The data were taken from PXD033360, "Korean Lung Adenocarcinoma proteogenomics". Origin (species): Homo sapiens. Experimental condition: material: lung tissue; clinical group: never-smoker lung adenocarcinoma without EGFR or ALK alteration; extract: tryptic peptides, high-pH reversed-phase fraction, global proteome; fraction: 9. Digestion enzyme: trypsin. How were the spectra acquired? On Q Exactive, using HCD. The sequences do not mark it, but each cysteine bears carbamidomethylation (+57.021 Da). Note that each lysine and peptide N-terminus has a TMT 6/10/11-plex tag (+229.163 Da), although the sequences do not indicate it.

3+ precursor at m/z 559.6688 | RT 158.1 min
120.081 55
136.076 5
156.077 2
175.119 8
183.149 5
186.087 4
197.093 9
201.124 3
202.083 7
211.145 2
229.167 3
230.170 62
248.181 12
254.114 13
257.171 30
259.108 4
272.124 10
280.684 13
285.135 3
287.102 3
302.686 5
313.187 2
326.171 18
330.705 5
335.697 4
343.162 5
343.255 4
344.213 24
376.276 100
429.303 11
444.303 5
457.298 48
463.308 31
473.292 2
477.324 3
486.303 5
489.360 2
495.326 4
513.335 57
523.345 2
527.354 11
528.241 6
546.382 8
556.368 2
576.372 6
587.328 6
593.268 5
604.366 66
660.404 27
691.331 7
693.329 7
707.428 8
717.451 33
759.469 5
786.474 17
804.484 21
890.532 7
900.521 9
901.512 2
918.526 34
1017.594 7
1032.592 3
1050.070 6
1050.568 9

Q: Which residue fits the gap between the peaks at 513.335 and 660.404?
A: gap=147.069; residue=phenylalanine (F); residue mass=147.068

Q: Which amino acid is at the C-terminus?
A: Lysine, symbol K.

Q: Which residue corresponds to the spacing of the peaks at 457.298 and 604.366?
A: Delta = 147.068; match: phenylalanine (F) (residue mass 147.068).

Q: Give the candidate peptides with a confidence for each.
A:
#1 NLFLSNVFHK (99%)

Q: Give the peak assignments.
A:
- 376.276: y1 +K
- 513.335: y2 +H
- 257.171: y2++
- 660.404: y3 +F
- 330.705: y3++
- 759.469: y4 +V
- 344.213: b1 +N
- 457.298: b2 +L
- 604.366: b3 +F
- 717.451: b4 +L
- 804.484: b5 +S
- 918.526: b6 +N
- 1017.594: b7 +V
- 495.326: y2-H2O
- 786.474: b5-H2O
- 900.521: b6-H2O
- 429.303: a2
- 576.372: a3
- 890.532: a6
- 201.124: LS internal
- 202.083: SN internal
- 285.135: FH internal
- 120.081: imm(F)
- 230.170: whole tag

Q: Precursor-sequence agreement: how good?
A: The mass error is +1.8 ppm, as the calculated m/z is 559.6678.

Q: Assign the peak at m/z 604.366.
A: For m/z 604.366, the assignment is b3: the first 3 residues (NLF), charge 1+.

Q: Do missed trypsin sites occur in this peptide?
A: No site was missed.